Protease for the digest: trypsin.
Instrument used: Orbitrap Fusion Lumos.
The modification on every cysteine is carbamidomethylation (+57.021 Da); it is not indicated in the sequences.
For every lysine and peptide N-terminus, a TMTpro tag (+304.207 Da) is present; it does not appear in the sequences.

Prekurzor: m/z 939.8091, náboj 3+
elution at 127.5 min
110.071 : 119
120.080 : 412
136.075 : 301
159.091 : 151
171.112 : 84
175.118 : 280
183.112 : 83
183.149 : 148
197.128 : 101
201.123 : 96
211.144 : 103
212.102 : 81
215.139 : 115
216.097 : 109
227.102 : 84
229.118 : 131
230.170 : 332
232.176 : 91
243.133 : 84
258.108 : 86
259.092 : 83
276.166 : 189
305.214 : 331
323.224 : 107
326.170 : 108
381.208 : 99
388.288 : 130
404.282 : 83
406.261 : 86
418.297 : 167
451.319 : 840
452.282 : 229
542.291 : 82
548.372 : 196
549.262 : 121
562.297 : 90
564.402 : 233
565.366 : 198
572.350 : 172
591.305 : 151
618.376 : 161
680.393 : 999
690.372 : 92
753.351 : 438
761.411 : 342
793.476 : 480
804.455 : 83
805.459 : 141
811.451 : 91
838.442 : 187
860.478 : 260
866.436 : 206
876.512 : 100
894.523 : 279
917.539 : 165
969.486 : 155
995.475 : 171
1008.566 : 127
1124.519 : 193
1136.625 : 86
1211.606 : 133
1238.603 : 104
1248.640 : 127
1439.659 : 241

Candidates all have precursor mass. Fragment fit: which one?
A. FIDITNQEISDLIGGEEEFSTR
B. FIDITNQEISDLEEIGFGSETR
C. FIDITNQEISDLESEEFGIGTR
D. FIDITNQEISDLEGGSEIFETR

B, namely FIDITNQEISDLEEIGFGSETR. Matched b and y ions: 11 for A, 15 for B, 12 for C and 12 for D.

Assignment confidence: confident
Labelled peaks:
120.080 → imm F
171.112 → internal IG
175.118 → y1
183.112 → internal IS-H2O
197.128 → internal IT-H2O
201.123 → internal IS
215.139 → internal IT
216.097 → internal TN
229.118 → internal ID
243.133 → internal EI
258.108 → internal QE
259.092 → internal EE
276.166 → y2
305.214 → intact tag
452.282 → b1
549.262 → y5
565.366 → b2
680.393 → b3
753.351 → y7
793.476 → b4
866.436 → y8
876.512 → b5-H2O
894.523 → b5
995.475 → y9
1008.566 → b6
1124.519 → y10
1136.625 → b7
1248.640 → b8-NH3
1439.659 → y13
Further peaks fit a co-eluting peptide: GDNVAVIGEIDEETDSALDLGNIR (3+), giving y5 572.350, b3 591.305, b4 690.372, b5 761.411, b6 860.478